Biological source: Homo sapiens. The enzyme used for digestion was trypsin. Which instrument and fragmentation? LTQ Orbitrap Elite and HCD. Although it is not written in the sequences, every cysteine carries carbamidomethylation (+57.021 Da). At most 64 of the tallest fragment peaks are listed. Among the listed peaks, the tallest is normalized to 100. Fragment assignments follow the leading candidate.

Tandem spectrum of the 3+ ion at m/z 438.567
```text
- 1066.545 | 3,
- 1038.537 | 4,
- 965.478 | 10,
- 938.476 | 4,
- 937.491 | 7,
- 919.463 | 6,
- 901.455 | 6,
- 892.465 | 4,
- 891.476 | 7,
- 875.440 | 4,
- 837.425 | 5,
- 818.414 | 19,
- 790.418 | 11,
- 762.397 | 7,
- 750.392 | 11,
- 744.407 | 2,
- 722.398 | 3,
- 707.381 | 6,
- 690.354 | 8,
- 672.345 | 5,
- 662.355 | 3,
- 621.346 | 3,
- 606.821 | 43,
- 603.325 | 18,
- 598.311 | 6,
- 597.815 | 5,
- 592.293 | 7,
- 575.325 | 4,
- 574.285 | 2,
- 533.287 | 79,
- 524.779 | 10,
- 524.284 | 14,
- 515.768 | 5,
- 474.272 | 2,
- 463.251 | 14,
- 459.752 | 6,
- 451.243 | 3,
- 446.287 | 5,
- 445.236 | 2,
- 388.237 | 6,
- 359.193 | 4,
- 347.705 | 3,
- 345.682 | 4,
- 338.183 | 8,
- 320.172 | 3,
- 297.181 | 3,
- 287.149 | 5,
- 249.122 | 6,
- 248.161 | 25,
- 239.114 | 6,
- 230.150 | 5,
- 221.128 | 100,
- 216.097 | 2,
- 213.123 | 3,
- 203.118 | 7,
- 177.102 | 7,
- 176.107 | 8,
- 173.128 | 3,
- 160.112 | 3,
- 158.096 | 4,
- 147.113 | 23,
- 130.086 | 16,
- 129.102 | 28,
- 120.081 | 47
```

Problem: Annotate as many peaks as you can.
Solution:
y1 +K 147.113
y2 +T 248.161
y4 +SQ 463.251
y5 +E 592.293
y7 +GL 762.397
y8++ +R 459.752
y9++ +F 533.287
y10++ +F 606.821
b2 +TF 249.122
b6 722.398
b8 +ES 938.476
y1-H2O 129.102
y1-NH3 130.086
y2-H2O 230.150
y3-NH3 359.193
y4-H2O 445.236
y5-H2O 574.285
y8-NH3++ 451.243
y9-H2O++ 524.284
y9-NH3++ 524.779
y10-H2O++ 597.815
y10-NH3++ 598.311
a2 221.128
int. SQ 216.097
imm(F) 120.081

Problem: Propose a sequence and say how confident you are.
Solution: TFFRGLESQTK
Probability correct: 0.99
Runners-up: none found

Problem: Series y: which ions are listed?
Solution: y1, y2, y4, y5, y7, y8, y9 and y10.

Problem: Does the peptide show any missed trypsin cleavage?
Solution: 1: after R4.

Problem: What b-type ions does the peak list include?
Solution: b2, b6 and b8.

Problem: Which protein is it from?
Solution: Complement C4-A (C4A, P0C0L4), residues 294 to 304; number of other genes with the same peptide: 1.